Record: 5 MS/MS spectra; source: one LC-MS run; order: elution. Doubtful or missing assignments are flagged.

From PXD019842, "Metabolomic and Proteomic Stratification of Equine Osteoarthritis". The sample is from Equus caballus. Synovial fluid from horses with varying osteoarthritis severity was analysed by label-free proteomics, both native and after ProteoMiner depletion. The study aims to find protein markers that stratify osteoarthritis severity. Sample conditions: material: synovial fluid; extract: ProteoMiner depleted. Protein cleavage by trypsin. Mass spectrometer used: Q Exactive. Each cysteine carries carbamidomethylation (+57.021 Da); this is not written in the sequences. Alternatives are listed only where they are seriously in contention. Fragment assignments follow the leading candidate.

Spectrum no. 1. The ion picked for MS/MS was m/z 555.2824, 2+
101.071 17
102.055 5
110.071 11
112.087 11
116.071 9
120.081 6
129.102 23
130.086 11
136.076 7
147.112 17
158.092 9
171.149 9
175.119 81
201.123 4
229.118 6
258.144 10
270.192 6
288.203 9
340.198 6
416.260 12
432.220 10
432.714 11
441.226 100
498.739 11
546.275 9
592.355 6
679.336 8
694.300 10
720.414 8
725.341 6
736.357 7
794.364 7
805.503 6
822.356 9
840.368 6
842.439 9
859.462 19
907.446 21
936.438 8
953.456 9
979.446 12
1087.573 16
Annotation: 175.119 y(1)+, 288.203 y(2)+, 416.260 y(3)+, 859.462 y(7)+, 498.739 y(8)++, 694.300 b(6)+, 822.356 b(7)+, 158.092 y(1)-NH3+, 270.192 y(2)-H2O+, 842.439 y(7)-NH3+, 979.446 y(8)-NH3+, 794.364 a(7)+, 546.275 prec-H2O++, 101.071 imm Q, 102.055 imm E, 112.087 imm R-NH3
Plausible peptides: {"IDQSVEQLR and a sodium ion in place of a proton (+21.982 Da), position not fixed by the fragments": "90%"}
Observed mass: 1108.550 Da

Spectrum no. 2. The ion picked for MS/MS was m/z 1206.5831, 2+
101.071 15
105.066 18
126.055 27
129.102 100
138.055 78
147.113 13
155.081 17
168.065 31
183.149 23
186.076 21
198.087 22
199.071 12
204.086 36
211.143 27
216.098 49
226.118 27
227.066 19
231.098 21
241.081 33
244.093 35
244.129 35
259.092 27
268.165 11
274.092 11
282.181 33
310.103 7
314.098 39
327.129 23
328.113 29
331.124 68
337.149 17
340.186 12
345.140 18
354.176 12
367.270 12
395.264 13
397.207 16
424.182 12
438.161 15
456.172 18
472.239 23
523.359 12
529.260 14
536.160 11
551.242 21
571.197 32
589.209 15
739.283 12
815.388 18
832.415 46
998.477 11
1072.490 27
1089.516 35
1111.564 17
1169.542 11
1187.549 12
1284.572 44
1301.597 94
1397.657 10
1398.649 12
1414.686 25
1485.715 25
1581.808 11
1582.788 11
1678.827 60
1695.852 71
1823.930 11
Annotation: 551.242 y(5)+, 832.415 y(8)+, 1089.516 y(10)+, 1301.597 y(12)+, 1414.686 y(13)+, 1485.715 y(14)+, 1695.852 y(16)+, 259.092 b(2)+, 589.209 b(5)+, 998.477 b(9)+, 1111.564 b(10)+, 815.388 y(8)-NH3+, 1072.490 y(10)-NH3+, 1284.572 y(12)-NH3+, 1397.657 y(13)-NH3+, 1678.827 y(16)-NH3+, 241.081 b(2)-H2O+, 328.113 b(3)-H2O+, 456.172 b(4)-H2O+, 571.197 b(5)-H2O+, 231.098 a(2)+, 155.081 GP internal, 183.149 PL-CO internal, 198.087 SQ-H2O internal, 211.143 PL internal, 216.098 SQ internal, 244.093 QD internal, 244.129 DK internal, 268.165 LGP internal, 282.181 PLA internal, 327.129 ESQ-H2O internal, 331.124 SQD internal, 345.140 ESQ internal, 395.264 PLAL internal, 397.207 ALPD internal, 101.071 imm Q, 1398.649 y(13)-NH3+ isotope
Plausible peptides: {"EESQDKPLALPDQEPALGPLEN plus a sodium ion in place of a proton (+21.982 Da), site not determined": "40%", "another sequence or form": "60%"}
Observed mass: 2411.152 Da

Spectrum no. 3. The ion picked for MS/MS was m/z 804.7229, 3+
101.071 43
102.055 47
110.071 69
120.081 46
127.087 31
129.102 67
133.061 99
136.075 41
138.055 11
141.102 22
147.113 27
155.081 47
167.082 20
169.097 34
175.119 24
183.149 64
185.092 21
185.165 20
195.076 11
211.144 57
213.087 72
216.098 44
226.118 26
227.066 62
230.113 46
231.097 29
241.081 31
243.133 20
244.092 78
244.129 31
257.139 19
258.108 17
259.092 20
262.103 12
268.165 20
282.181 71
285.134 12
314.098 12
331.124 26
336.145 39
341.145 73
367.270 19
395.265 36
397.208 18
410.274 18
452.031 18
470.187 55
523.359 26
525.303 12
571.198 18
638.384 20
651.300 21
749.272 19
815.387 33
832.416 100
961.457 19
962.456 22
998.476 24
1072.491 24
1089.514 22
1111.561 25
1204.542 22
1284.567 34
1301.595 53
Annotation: 133.061 y(1)+, 832.416 y(8)+, 961.457 y(9)+, 1089.514 y(10)+, 1204.542 y(11)+, 1301.595 y(12)+, 259.092 b(2)+, 998.476 b(9)+, 1111.561 b(10)+, 815.387 y(8)-NH3+, 1072.491 y(10)-NH3+, 1284.567 y(12)-NH3+, 241.081 b(2)-H2O+, 571.198 b(5)-H2O+, 102.055 a(1)+, 231.097 a(2)+, 268.165 LGP internal, 282.181 PLA internal, 331.124 SQD internal, 341.145 PDQ internal, 395.265 PLAL internal, 397.208 ALPD internal, 410.274 KPLA internal, 470.187 PDQE internal, 101.071 imm Q, 962.456 y(9)+ isotope
Plausible peptides: {"EESQDKPLALPDQEPALGPLEN, carrying a sodium ion in place of a proton (+21.982 Da) at an undetermined site": "40%", "another sequence or form": "60%"}
Observed mass: 2411.147 Da

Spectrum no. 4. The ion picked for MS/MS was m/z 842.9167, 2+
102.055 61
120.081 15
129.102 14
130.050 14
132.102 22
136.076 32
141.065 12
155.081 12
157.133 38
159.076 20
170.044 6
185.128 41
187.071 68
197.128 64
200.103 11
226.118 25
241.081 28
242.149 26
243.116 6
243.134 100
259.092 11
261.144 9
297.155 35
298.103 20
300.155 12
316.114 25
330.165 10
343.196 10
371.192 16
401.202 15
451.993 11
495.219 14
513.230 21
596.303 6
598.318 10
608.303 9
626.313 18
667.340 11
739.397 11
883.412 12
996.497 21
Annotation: 132.102 y(1)+, 261.144 y(2)+, 185.128 b(2)+, 242.149 b(3)+, 371.192 b(4)+, 596.303 b(7)+, 667.340 b(8)+, 883.412 b(10)+, 996.497 b(11)+, 243.134 y(2)-H2O+, 157.133 a(2)+, 343.196 a(4)+, 200.103 GAA internal, 226.118 PGA internal, 297.155 PGAA internal, 298.103 EGE-H2O internal, 300.155 LGE internal, 316.114 EGE internal, 330.165 SEL internal, 401.202 ASEL internal, 513.230 PGAASE internal, 102.055 imm E
Plausible peptides: {"ALGEPGAASELLEGEEI": "99%"}
Error: -0.9 ppm | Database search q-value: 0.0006 | Observed mass: 1683.819 Da | Cleavage: one end was not made by the enzyme | Order not fixed by the main ion series: A1-L2, P5-A7, S9-E10, L12-E15

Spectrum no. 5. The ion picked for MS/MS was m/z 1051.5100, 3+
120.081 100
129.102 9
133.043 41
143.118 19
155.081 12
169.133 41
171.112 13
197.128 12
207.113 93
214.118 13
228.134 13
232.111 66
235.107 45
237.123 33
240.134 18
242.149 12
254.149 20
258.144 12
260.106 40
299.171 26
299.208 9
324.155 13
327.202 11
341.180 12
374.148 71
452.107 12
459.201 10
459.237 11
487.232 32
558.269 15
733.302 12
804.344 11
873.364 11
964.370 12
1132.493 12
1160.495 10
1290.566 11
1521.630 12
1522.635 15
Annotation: 237.123 y(2)+, 324.155 y(3)+, 260.106 b(2)+, 374.148 b(3)+, 487.232 b(4)+, 558.269 b(5)+, 1290.566 b(11)+, 1521.630 b(13)+, 133.043 a(1)+, 232.111 a(2)+, 459.237 a(4)+, 143.118 GI-CO internal, 155.081 PG internal, 169.133 PV-CO internal, 171.112 GI internal, 197.128 PV internal, 207.113 FS-CO internal, 214.118 VN internal, 228.134 NL internal, 235.107 FS internal, 240.134 GIS-H2O internal, 242.149 LQ internal, 254.149 PVG internal, 258.144 GIS internal, 299.171 NLA internal, 327.202 VNL internal, 341.180 SGPV internal, 733.302 PGFRCD internal, 120.081 imm F, 1522.635 b(13)+ isotope
Plausible peptides: {"CVNLAPGFRCDACPVGFSGPVLQGVGISFA": "90%"}
Error: +1.3 ppm | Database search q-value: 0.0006 | Observed mass: 3151.508 Da | Cleavage: one end was not made by the enzyme | Order not fixed by the main ion series: C1-V2, P6-D11, A12-C13, P14-I27, F29-A30